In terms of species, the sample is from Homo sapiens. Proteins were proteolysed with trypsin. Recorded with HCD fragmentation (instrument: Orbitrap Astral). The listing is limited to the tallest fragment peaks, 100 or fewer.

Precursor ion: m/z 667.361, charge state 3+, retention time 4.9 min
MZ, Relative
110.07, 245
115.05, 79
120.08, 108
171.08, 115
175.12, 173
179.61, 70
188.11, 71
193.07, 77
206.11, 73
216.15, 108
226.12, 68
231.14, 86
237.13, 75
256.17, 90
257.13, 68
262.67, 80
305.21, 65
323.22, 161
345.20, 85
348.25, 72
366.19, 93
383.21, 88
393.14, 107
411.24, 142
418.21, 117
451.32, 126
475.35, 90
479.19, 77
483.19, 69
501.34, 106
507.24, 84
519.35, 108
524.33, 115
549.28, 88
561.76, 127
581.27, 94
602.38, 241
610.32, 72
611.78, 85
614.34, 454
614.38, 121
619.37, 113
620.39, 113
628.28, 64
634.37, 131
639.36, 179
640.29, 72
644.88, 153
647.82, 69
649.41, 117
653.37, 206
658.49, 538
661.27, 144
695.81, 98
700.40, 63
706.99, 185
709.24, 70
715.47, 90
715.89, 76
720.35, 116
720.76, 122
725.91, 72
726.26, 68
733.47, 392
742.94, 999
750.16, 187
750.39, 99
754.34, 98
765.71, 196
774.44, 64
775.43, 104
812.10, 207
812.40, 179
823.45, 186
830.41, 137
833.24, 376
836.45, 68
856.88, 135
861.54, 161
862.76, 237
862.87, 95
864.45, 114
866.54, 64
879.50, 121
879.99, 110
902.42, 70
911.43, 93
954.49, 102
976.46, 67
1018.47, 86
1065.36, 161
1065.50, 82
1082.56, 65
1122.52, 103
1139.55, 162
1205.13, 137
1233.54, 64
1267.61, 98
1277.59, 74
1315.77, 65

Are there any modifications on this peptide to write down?
Yes (a TMTpro tag on the N-terminus).

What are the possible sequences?
1) [TMTpro]-ITTLQQENEDLHVR | almost certain, 99%

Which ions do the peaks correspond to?
110.07  imm. H
175.12  y1
256.17  y2-H2O
262.67  y4(2+)
305.21  intact tag
411.24  y3
501.34  b2-H2O
519.35  b2
524.33  y4
561.76  y9-NH3(2+)
602.38  b3-H2O
620.39  b3
639.36  y5
715.47  b4-H2O
733.47  b4
750.39  y6-H2O
861.54  b5
1122.52  y9-NH3
1139.55  y9
1267.61  y10